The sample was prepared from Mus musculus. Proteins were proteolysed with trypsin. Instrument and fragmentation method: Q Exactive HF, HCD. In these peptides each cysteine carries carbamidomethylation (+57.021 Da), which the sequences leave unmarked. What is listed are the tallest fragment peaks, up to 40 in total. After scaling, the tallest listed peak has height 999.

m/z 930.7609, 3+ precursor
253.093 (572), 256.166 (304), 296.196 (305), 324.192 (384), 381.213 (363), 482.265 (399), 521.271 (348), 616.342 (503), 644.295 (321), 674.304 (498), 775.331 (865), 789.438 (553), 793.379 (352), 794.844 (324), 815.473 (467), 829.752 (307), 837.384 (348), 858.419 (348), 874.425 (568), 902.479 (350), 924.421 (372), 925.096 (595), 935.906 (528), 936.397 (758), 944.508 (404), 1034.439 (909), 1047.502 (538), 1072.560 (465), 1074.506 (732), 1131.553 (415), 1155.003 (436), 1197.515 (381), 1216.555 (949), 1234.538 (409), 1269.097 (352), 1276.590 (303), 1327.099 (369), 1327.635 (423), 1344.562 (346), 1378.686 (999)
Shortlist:
1. [Gln->pyro-Glu]-QVIGTGSFFPKGEDFYCVTCHETK, probability 0.90
Modified residues: cyclisation to pyroglutamate on the N-terminus
Molecular formula: C125H180N30O39S2
Intensity explained: 36%
Protein: Four and a half LIM domains protein 1 (Fhl1, P97447)
Residues: 134-157
Protein's organism: Mus musculus
Neutral mass: 2789.261 Da
Peak identities:
a3	296.196
b3	324.192
b4	381.213
b5	482.265
b6-H2O	521.271
y5	674.304
y6	775.331
y7	874.425
precursor-NH3^3+	925.096
y15^2+	935.906
y8	1034.439
y19^2+	1155.003
y9	1197.515
y10	1344.562